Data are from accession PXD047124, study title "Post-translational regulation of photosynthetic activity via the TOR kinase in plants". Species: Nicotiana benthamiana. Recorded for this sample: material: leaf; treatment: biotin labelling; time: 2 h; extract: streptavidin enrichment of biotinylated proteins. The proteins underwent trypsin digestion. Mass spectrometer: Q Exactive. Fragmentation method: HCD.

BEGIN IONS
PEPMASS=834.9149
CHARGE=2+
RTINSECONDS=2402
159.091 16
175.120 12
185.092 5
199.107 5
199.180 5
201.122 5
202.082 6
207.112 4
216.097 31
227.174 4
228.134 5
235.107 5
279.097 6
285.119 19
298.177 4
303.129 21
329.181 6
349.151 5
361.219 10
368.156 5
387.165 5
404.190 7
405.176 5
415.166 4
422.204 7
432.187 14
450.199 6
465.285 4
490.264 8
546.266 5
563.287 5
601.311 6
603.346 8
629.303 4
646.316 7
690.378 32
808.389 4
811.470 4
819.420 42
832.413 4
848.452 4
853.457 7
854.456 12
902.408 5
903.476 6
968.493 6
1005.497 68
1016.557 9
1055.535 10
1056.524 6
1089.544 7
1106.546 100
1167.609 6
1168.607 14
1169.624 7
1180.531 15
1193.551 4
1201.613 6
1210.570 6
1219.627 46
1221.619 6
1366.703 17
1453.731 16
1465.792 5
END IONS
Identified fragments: 175.120 = y1 +R | 361.219 = y3 +SV | 490.264 = y4 +E | 603.346 = y5 +L | 690.378 = y6 +S | 819.420 = y7 +E | 1005.497 = y8 +W | 1106.546 = y9 +T | 1219.627 = y10 +L | 1366.703 = y11 +F | 1453.731 = y12 +S | 216.097 = b2 +TN | 303.129 = b3 +S | 450.199 = b4 +F | 563.287 = b5 +L | 1201.613 = y10-H2O | 601.311 = y10-H2O++ | 285.119 = b3-H2O | 432.187 = b4-H2O | 646.316 = b6-H2O | 422.204 = a4 | 201.122 = int. SL | 202.082 = int. NS | 207.112 = int. SF-CO | 235.107 = int. SF | 349.151 = int. NSF | 159.091 = imm W
ID: TNSFLTWESLESVR (99%)
PTMs: none
Precursor mass error: -0.2 ppm
Matched intensity: 70%
Bonds covered: 11 of 13
Order taken from the database: T1-N2, S12-V13